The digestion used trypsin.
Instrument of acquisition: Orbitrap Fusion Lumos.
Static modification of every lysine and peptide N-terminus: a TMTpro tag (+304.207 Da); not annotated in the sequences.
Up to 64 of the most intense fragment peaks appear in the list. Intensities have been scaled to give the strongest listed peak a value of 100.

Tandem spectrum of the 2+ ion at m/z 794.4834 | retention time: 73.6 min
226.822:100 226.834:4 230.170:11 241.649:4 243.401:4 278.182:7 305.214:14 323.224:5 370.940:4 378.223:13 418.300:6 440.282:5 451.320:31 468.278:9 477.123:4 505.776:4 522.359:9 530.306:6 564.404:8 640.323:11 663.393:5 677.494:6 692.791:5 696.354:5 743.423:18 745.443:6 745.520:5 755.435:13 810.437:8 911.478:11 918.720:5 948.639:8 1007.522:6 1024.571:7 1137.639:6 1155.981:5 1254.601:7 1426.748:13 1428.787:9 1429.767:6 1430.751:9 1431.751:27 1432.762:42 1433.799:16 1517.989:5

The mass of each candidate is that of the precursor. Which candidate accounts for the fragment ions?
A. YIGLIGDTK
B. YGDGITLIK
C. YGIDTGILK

The answer is B.

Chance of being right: 99%
Peak labels:
451.320: y1
564.404: y2
677.494: y3
948.639: y6
468.278: b1
640.323: b3
810.437: b5
911.478: b6
1024.571: b7
1137.639: b8
440.282: a1
305.214: intact tag